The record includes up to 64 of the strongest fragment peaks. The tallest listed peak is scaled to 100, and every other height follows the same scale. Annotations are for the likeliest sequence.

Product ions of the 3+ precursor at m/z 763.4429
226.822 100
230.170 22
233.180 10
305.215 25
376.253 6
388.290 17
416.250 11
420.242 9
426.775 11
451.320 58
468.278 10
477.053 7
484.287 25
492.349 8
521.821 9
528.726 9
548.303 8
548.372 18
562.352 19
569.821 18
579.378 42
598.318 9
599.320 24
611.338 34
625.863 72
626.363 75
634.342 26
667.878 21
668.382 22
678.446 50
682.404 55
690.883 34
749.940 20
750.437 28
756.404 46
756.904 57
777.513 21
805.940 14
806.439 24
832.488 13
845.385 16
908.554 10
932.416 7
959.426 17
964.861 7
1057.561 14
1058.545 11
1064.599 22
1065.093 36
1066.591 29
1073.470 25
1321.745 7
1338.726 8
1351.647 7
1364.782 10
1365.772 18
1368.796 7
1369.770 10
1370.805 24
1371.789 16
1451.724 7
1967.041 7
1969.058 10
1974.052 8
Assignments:
  451.320 y1
  756.904 b8 2+ isotope
  678.446 y3
  756.404 b8 2+
  579.378 y2
  690.883 b7 2+
  634.342 b6 2+
  305.215 tag ion
  484.287 b3 2+
  806.439 b9 2+ isotope
  777.513 y4
  562.352 y2-NH3
  569.821 b5 2+
  805.940 b9 2+
  426.775 b2 2+
  908.554 y5
  1321.745 y9
Likeliest peptide: [TMTpro]-K[TMTpro]DDGNT[Formyl]IMVVQK[TMTpro], very likely
Calculated mass: 2287.3028 Da
Precursor mass error: +1.8 ppm
Share of listed intensity explained: 34%
Backbone bonds with an ion: 9 of 11
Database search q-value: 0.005
Precursor neutral mass: 2287.307 Da
Stretches of unproven order: K1-D2, G4-N5

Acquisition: The digest was prepared with trypsin. Which instrument? Orbitrap Fusion Lumos.